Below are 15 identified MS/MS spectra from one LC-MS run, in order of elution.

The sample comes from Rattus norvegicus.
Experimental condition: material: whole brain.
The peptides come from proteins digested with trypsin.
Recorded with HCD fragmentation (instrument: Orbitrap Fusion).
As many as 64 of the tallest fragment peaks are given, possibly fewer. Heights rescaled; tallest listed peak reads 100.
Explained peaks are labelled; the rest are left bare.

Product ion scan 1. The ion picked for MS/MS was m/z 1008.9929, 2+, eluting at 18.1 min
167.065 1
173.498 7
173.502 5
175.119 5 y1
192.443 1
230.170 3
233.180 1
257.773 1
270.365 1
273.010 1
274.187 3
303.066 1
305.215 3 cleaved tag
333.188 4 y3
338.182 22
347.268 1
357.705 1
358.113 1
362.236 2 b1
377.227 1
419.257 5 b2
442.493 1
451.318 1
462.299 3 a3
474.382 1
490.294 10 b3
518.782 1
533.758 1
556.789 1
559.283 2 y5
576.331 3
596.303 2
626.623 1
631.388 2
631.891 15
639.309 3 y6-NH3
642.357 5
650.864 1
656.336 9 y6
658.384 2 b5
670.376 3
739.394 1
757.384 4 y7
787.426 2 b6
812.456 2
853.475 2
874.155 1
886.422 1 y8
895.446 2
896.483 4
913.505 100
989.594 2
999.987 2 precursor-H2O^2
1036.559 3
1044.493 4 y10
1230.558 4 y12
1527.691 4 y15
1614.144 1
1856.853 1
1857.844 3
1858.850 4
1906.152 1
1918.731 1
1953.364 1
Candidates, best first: {"[TMTpro]-GGAPAEGEGTETPPEASR": "99%"}

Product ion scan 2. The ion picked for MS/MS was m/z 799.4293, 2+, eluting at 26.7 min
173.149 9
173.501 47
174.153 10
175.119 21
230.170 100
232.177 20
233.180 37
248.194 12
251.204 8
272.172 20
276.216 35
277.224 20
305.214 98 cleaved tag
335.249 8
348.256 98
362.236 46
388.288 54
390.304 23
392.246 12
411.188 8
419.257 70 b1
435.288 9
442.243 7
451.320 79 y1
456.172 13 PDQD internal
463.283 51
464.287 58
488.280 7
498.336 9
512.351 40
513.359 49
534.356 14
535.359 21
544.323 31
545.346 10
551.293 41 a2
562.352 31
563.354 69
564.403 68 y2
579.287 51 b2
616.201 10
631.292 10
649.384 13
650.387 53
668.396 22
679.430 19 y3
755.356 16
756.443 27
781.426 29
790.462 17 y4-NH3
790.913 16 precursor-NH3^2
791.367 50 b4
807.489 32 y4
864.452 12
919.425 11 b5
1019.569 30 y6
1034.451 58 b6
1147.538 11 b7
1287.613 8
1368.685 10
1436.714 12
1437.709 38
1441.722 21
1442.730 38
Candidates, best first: {"[TMTpro]-NC[Carbamidomethyl]PDQDLK[TMTpro]": "99%"}

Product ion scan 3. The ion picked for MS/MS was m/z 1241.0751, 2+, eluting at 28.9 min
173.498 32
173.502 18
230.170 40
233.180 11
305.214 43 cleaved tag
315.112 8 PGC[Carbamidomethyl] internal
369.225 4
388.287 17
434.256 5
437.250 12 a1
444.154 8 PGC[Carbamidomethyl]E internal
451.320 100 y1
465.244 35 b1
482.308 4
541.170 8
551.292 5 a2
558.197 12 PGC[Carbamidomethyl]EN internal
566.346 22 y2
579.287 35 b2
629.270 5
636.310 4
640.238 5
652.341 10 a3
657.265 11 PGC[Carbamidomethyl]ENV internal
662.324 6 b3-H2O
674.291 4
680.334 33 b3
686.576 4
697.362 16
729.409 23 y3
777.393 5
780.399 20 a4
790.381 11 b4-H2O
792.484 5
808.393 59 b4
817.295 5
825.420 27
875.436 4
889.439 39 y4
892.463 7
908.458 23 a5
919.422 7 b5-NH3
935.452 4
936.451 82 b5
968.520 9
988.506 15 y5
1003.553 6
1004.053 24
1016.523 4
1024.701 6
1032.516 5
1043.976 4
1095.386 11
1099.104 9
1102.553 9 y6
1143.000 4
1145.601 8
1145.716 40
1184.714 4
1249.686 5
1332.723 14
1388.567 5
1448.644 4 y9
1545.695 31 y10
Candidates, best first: {"[TMTpro]-C[Carbamidomethyl]NTQQPGC[Carbamidomethyl]ENVC[Carbamidomethyl]YDK[TMTpro]": "99%"}

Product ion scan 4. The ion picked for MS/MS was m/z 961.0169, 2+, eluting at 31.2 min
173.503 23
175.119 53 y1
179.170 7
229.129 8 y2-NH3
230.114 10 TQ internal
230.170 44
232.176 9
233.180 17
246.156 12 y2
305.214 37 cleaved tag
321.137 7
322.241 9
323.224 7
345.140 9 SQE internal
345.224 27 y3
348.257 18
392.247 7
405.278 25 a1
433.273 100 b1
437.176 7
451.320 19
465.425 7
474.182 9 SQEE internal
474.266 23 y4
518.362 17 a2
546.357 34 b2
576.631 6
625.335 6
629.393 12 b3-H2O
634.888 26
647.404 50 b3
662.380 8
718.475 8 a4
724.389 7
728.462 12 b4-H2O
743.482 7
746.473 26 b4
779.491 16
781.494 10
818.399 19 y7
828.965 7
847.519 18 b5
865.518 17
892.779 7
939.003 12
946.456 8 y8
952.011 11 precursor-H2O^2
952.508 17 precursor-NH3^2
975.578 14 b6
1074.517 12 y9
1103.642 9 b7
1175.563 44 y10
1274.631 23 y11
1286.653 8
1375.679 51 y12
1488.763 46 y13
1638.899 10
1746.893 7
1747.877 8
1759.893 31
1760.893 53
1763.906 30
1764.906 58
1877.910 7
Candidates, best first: {"[TMTpro]-QLTVTQQSQEEVAR": "99%"}

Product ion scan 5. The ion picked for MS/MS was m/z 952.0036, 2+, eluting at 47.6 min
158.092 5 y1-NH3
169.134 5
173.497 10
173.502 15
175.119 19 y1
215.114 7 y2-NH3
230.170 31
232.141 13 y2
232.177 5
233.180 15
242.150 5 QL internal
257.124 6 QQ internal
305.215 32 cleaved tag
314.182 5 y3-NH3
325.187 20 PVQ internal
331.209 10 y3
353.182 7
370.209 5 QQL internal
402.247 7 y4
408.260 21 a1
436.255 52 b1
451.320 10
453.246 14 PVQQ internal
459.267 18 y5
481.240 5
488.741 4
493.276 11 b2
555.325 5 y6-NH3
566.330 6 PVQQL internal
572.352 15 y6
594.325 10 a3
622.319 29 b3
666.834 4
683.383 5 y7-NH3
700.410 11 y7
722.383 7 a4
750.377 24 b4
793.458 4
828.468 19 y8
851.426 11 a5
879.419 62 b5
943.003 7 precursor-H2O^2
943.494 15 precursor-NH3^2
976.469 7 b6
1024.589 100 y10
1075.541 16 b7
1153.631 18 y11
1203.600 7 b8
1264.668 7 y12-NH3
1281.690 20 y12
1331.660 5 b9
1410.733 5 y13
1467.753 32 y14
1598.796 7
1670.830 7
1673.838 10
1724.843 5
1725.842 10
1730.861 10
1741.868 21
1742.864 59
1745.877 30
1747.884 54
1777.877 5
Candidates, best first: {"[TMTpro]-MGEQEPVQQLGAVGR": "99%"}

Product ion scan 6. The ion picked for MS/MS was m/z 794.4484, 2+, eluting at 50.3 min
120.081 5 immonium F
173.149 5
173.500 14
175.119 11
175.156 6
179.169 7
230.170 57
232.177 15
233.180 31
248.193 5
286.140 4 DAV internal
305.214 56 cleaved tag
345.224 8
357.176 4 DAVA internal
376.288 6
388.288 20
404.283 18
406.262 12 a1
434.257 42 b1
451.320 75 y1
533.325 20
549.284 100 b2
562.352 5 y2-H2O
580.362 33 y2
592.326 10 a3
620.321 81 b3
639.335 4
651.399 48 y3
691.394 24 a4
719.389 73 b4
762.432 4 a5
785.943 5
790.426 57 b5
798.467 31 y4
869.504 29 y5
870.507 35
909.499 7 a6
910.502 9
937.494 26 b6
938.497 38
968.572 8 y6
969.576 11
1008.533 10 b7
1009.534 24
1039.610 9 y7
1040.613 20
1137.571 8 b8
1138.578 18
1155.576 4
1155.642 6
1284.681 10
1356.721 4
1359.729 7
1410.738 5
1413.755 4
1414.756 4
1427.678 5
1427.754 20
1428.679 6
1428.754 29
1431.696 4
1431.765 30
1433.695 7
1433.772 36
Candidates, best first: {"[TMTpro]-EDAVAFAEK[TMTpro]": "99%"}

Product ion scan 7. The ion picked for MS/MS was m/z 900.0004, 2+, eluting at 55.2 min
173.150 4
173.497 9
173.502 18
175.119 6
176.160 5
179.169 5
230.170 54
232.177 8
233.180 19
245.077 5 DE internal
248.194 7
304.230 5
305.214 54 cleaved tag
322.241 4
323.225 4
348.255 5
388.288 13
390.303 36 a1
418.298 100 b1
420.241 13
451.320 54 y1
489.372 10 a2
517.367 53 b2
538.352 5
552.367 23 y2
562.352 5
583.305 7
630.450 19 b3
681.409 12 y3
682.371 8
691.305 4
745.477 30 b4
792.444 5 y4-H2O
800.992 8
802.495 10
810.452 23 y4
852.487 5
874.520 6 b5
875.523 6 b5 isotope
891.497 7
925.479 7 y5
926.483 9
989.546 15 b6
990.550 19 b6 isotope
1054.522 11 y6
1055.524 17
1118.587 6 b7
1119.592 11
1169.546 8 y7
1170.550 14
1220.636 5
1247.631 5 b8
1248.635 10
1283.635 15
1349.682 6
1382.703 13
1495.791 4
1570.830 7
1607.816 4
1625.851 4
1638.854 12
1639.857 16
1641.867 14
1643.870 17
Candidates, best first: {"[TMTpro]-LVLDEDEETK[TMTpro]": "99%"}

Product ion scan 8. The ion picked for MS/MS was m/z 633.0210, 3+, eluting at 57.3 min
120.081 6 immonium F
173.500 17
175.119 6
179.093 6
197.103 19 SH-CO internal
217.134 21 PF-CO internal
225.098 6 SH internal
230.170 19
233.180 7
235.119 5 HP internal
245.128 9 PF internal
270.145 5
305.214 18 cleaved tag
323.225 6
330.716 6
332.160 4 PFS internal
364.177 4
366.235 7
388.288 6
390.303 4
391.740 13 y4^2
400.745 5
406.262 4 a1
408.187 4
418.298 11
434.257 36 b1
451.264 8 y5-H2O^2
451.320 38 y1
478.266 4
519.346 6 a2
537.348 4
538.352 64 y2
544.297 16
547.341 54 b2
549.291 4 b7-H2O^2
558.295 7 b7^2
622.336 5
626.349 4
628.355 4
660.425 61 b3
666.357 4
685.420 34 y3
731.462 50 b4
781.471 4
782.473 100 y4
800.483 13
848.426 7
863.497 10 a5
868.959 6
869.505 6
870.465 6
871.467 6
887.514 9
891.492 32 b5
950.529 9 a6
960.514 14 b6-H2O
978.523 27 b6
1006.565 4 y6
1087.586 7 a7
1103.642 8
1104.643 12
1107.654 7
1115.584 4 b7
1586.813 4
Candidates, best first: {"[TMTpro]-ELLAC[Carbamidomethyl]SHPFSK[TMTpro]": "99%"}

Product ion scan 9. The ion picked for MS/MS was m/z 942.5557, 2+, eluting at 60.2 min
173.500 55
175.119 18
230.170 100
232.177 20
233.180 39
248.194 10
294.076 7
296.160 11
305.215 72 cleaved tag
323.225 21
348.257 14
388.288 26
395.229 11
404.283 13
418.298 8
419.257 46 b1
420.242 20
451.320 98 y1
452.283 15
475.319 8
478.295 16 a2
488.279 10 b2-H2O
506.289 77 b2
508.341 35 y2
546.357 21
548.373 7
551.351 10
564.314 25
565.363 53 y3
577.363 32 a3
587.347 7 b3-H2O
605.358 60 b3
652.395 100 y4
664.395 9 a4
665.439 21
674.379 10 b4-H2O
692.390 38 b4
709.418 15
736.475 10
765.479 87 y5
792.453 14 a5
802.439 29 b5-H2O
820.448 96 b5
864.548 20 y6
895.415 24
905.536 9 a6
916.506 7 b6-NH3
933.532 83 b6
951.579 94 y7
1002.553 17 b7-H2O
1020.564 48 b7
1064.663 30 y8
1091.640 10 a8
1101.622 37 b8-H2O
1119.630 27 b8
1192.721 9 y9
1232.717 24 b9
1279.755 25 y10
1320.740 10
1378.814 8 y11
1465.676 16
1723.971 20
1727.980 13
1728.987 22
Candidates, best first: {"[TMTpro]-NSVSQISVLSGGK[TMTpro]": "99%"}

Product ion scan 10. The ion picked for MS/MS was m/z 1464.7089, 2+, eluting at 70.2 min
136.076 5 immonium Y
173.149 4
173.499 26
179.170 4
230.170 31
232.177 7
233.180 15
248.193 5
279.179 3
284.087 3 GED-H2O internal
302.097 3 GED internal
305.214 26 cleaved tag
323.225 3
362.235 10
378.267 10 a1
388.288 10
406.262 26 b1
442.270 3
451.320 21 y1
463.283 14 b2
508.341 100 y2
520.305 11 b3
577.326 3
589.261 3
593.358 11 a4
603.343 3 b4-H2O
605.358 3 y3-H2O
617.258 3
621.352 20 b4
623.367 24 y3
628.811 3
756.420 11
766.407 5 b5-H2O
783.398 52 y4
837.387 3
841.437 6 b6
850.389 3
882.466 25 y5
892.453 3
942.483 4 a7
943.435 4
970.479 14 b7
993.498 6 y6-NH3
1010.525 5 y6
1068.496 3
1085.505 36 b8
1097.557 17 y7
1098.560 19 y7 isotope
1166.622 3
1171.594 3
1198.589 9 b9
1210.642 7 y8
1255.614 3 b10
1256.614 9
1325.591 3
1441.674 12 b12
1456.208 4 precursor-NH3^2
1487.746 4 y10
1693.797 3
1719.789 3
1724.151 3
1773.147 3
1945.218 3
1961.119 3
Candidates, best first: {"[TMTpro]-TGGTYGEDLGADYNLSQVC[Carbamidomethyl]DGK[TMTpro]": "99%"}

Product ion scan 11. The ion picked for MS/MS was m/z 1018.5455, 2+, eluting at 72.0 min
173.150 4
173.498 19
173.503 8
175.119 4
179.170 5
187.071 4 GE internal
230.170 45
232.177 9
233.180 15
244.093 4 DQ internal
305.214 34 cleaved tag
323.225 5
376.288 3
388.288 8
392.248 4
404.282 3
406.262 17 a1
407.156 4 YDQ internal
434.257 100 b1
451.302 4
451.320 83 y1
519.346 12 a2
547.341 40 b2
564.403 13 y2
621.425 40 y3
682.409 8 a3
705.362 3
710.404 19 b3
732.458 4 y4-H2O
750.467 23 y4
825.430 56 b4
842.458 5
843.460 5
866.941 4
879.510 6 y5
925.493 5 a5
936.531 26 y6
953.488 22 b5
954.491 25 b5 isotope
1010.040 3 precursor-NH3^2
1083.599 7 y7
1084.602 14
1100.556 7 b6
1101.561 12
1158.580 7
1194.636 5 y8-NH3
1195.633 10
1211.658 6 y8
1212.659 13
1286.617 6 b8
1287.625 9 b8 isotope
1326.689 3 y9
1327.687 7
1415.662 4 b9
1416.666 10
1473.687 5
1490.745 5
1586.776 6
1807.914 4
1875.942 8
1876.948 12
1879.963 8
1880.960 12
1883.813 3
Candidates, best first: {"[TMTpro]-EIYDQFGEEGLK[TMTpro]": "99%"}

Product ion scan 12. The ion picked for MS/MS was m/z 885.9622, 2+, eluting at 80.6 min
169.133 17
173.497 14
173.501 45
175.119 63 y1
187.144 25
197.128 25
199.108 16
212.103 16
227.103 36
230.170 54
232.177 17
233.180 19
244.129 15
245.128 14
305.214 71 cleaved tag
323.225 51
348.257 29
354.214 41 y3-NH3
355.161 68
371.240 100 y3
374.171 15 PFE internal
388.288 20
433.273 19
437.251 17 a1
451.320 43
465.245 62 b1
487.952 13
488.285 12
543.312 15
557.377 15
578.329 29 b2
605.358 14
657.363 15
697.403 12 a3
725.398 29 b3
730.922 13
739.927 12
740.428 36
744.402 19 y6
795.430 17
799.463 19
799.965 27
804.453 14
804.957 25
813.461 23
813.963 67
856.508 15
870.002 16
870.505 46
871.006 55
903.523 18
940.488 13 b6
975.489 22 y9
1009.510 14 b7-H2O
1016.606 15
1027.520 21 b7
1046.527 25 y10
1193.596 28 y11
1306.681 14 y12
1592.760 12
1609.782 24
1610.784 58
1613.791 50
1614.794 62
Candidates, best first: {"[TMTpro]-C[Carbamidomethyl]LFASGSPFEPVR": "99%"}

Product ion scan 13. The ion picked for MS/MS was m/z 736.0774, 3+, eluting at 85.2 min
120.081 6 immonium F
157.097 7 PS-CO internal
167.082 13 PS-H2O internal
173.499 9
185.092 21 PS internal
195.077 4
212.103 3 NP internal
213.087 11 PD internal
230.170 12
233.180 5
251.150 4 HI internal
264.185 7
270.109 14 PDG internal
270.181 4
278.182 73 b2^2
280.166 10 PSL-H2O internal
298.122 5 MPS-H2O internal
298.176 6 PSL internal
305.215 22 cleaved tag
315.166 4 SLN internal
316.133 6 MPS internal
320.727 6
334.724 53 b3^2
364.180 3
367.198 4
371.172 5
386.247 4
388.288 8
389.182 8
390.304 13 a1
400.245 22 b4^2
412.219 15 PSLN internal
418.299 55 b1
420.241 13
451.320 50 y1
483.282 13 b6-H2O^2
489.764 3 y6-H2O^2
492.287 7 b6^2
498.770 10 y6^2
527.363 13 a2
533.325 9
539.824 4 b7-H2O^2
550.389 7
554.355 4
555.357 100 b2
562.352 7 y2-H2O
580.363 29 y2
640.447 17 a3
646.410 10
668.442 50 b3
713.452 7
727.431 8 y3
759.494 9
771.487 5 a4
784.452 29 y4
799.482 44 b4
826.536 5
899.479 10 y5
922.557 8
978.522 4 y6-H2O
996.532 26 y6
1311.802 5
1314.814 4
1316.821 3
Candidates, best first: {"[TMTpro]-IHIMPSLNPDGFEK[TMTpro]": "99%"}

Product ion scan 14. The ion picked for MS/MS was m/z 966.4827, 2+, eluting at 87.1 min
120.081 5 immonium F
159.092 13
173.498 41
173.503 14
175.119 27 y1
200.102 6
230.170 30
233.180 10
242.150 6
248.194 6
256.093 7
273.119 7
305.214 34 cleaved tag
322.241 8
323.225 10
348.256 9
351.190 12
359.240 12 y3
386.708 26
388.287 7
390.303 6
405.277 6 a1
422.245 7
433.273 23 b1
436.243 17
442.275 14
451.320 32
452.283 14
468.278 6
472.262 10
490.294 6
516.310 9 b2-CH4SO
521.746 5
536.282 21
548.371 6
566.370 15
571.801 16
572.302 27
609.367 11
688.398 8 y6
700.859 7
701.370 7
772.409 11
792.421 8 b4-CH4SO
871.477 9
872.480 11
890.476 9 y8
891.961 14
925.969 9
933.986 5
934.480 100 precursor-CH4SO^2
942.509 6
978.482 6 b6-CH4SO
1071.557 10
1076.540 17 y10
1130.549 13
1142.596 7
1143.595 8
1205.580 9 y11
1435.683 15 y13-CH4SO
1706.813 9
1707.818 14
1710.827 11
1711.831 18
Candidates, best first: {"[TMTpro]-QM[Oxidation]FEGEMASLEALR": "90%"}

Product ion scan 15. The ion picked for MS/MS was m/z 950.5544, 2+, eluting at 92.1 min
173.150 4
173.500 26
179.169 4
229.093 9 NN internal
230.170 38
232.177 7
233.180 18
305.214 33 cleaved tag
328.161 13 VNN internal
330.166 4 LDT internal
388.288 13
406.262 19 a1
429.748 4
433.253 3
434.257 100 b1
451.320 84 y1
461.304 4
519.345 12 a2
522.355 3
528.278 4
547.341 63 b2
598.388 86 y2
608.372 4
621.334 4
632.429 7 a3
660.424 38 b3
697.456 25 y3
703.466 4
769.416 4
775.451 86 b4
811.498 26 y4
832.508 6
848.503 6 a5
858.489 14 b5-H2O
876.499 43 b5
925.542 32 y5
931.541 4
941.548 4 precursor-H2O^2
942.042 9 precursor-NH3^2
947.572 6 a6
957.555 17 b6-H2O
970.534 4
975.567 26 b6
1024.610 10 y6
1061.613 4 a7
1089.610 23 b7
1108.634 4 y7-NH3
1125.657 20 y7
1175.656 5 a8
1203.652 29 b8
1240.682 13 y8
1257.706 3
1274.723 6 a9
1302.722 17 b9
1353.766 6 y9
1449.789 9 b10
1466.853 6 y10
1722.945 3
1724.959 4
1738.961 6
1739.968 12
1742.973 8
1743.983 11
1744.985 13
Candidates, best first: {"[TMTpro]-ELLDTVNNVFK[TMTpro]": "99%"}